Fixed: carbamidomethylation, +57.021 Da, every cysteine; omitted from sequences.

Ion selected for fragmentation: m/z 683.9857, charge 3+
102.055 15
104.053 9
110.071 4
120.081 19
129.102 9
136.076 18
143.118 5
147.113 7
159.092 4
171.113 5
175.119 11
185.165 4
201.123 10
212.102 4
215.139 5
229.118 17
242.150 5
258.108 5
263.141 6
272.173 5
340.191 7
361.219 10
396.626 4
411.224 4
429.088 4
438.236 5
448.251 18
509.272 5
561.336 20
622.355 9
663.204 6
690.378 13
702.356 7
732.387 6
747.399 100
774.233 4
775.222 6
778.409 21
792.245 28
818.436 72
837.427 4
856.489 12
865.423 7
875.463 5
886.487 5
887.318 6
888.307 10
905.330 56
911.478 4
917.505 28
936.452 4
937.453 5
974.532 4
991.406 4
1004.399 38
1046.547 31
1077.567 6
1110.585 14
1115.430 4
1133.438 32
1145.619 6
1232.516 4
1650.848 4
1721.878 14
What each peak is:
y1 +R 175.119
y3 +SV 361.219
y4 +S 448.251
y5 +I 561.336
y6 +E 690.378
y7 +G 747.399
y8 +A 818.436
y9 +V 917.505
y10 +E 1046.547
y11 +V 1145.619
b6 663.204
b7 +E 792.245
b8 +L 905.330
b9 +V 1004.399
b10 +E 1133.438
b11 +V 1232.516
y18-H2O^2 936.452
b7-H2O 774.233
b7-NH3 775.222
b8-H2O 887.318
b8-NH3 888.307
b10-H2O 1115.430
int. VA-CO 143.118
int. VA 171.113
int. IS 201.123
int. VE 229.118
int. AGE 258.108
immonium E 102.055
ID: CADSNDELVEVAGEISSVR
Reliability: high, 99%
Formula: C82H136N24O35S
Explained intensity: 69%
Cleavages seen: 12 of 18
Residues the ladder does not order: C1-D6, S17-V18

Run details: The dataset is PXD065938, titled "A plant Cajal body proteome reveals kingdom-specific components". Species of origin: Nicotiana benthamiana. Conditions of this sample: material: leaf nuclear fractions and isolated Cajal bodies; extract: fluorescence-activated sorted nuclei and particles, crosslink reversed; method: label-free, Orbitrap Exploris 480, top20 HCD; pooled peak list. Protein cleavage by trypsin. Note that fragments of known charge are reported as if singly charged.